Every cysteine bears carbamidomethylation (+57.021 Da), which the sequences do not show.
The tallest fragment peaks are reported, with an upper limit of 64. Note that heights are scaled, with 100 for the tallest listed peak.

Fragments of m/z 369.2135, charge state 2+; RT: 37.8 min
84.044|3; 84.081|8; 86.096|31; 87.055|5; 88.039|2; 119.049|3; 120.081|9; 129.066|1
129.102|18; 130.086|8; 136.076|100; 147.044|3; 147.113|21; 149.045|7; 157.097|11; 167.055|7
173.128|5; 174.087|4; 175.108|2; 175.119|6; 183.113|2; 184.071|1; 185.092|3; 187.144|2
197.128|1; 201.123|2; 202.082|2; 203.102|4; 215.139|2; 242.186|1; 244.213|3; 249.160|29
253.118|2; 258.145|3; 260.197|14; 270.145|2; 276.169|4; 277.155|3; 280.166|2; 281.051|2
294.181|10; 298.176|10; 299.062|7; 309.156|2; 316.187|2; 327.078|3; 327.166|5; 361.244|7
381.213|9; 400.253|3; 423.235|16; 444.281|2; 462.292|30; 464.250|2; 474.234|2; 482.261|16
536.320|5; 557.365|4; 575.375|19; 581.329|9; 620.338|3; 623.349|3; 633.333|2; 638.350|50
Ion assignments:
| m/z | ion |
|---|---|
| 147.113 | y1 +K |
| 294.181 | y2 +F |
| 381.213 | y3 +S |
| 482.261 | y4 +T |
| 581.329 | y5 +V |
| 638.350 | y6 +G |
| 157.097 | b2 +VG |
| 130.086 | y1-NH3 |
| 276.169 | y2-H2O |
| 277.155 | y2-NH3 |
| 464.250 | y4-H2O |
| 620.338 | y6-H2O |
| 129.102 | a2 |
| 258.145 | internal-GVT |
| 84.081 | immonium K-NH3 |
| 120.081 | immonium F |
Proposed sequence: VGVTSFK
ID confidence: almost certain
Modifications: none; Calculated monoisotopic mass: 736.4119 Da; Error: +0.7 ppm; Precursor neutral mass: 736.412 Da; Stretches of unproven order: none

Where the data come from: The biological source of the sample is Entamoeba histolytica HM-1:IMSS. Recorded for this sample: strain: HM-1:IMSS; material: trophozoites; genotype: empty vector (pEhEx-HA mock); treatment: DSP crosslinking; medium: BIS medium; extract: anti-HA co-immunoprecipitation eluate. Cleavage enzyme: trypsin. Mass spectrometer used: Orbitrap Fusion Lumos.